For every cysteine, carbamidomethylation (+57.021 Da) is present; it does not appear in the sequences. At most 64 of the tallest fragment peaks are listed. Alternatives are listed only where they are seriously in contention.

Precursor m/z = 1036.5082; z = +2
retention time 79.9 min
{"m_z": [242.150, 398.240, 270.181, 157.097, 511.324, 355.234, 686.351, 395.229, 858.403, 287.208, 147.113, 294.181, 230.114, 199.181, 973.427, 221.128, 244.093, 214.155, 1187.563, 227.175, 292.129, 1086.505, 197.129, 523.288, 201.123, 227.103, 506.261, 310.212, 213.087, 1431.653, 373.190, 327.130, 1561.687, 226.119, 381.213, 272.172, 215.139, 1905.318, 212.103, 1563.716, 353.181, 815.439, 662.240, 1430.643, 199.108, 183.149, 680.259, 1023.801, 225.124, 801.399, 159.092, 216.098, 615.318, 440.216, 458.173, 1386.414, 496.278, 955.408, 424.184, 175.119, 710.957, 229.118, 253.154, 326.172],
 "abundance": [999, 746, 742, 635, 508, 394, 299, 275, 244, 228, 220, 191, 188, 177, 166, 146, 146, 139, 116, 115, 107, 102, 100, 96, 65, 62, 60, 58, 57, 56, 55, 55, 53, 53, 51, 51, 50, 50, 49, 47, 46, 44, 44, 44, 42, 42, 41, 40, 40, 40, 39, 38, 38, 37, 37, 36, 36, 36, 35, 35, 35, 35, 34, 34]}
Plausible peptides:
1. [Carbamyl]-LLQLMNETIDGDYQTFK | very likely, 90%
PTMs: carbamylation on the N-terminus
Formula: C91H142N22O31S
Explained intensity: 79%
Bonds covered: 14 of 16
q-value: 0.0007
From protein: Pyruvate dehydrogenase E1 component (aceE, A0A289G9Q7)
Position in protein: 309-325
Observed mass: 2071.002 Da
Fragment assignments:
242.150 internal-LQ
398.240 b3
270.181 b2
157.097 b1
511.324 b4
355.234 internal-LQL
686.351 y5
395.229 y3
858.403 y7
147.113 y1
294.181 y2
230.114 internal-QT
973.427 y8
244.093 internal-NE
214.155 internal-LQ-CO
1187.563 y10
292.129 internal-YQ
1086.505 y9
197.129 internal-TI-H2O
523.288 y4
201.123 internal-ID-CO
506.261 y4-NH3
1431.653 y12 13C
373.190 internal-QLM
1561.687 y13
381.213 b3-NH3
215.139 internal-TI
212.103 internal-QT-H2O
1430.643 y12
216.098 internal-NE-CO
955.408 y8-H2O
229.118 internal-ID

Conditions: The sample analysed here came from Vibrio anguillarum. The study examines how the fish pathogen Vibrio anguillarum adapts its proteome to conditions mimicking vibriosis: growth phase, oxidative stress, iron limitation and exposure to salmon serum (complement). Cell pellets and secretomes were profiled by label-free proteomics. Digestion enzyme: trypsin. Fragment spectra were generated by HCD and measured on Q Exactive.